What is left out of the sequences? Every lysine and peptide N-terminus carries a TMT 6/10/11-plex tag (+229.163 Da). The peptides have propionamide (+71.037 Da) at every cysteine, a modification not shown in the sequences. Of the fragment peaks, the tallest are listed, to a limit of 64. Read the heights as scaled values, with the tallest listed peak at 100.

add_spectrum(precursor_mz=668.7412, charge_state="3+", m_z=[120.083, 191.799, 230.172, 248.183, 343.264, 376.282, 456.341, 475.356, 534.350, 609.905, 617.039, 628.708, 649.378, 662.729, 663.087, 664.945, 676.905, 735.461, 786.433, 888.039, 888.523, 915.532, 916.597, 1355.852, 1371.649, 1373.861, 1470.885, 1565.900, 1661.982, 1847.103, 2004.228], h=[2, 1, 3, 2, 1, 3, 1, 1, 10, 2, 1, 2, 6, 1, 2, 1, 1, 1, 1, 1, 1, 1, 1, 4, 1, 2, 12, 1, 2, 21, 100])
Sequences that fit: {"LILEKYHDGTK": 0.99}
Mods: only the fixed ones
Formula: C84[13C]12H157N18[15N]3O24
Monoisotopic mass: 2003.2024 Da
Bonds covered: 6 of 10
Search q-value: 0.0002
Taxon: Mus musculus
Precursor neutral mass: 2003.202 Da
Labelled peaks: 2004.228 -> precursor, 1470.885 -> b8, 534.350 -> y3, 649.378 -> y4, 1355.852 -> b7, 230.172 -> whole tag, 376.282 -> y1, 609.905 -> b6++, 1661.982 -> y10, 343.264 -> b1, 662.729 -> precursor-H2O+++, 456.341 -> b2, 786.433 -> y5

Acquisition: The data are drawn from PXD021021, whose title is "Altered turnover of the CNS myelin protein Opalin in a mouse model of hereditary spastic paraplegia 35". Sample from Mus musculus. Recorded for this sample: material: brain myelin; mixed conditions: wild type and FA2H knockout at 6, 13 and 17 months. Digestion: trypsin. The data come from LTQ Orbitrap Velos. Processing: isotope clusters collapsed and converted to charge 1; other peaks left as measured.